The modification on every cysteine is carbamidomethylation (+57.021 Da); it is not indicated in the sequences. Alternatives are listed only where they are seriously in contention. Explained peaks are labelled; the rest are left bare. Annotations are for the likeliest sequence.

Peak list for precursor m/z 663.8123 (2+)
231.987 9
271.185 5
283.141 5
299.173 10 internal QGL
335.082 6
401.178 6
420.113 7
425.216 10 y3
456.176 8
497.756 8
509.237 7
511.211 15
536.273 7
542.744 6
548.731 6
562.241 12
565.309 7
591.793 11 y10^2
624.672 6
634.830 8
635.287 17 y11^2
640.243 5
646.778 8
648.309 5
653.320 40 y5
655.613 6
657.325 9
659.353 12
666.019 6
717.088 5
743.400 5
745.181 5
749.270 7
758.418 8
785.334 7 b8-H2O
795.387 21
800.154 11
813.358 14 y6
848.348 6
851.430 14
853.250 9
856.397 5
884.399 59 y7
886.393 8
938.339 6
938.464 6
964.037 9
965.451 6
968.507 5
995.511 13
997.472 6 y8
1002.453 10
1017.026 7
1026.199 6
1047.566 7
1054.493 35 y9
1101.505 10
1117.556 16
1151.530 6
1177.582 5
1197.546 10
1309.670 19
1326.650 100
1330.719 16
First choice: GSQGLACEVSYR, 99%
Modified residues: only the fixed ones
Formula: C54H87N17O20S
Mass error: +5.0 ppm
Explained intensity: 28%
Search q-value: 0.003
Species: Homo sapiens
Order not shown by the fragments: E8-V9, S10-R12

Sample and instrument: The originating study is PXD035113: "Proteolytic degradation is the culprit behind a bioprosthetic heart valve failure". Source species: Homo sapiens. The digesting enzyme was trypsin. The instrument was maXis.